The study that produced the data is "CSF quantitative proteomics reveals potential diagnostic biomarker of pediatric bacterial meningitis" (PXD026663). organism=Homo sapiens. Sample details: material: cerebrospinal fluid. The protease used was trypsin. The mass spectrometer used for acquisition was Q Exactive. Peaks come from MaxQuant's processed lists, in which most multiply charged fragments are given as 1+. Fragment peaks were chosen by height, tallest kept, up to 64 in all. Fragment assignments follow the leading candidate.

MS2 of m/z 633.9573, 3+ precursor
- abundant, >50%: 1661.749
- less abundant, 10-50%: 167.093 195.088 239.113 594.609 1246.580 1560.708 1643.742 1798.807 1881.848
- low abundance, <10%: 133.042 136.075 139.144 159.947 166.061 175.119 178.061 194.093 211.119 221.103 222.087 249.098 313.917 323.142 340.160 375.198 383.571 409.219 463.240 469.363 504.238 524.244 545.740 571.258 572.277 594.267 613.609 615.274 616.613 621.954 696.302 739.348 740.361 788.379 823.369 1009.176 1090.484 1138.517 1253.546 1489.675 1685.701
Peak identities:
409.219: y3
524.244: y4
696.302: y6
1090.484: y10
545.740: y10(2+)
1246.580: y11
1489.675: y13
1560.708: y14
1661.749: y15
1798.807: y16
239.113: b2
340.160: b3
615.274: y11-NH3(2+)
1643.742: y15-H2O
221.103: b2-H2O
594.267: b11-NH3(2+)
211.119: a2
Plausible peptides:
  THTAQDRPPAEGDDRFS, 99%
Elemental formula: C78H118N26O30
Bonds covered: 9 of 16
Protein: Receptor-type tyrosine-protein phosphatase N2 (PTPRN2, Q92932)
Species: Homo sapiens
Neutral mass: 1898.850 Da
Termini: one end was not made by the enzyme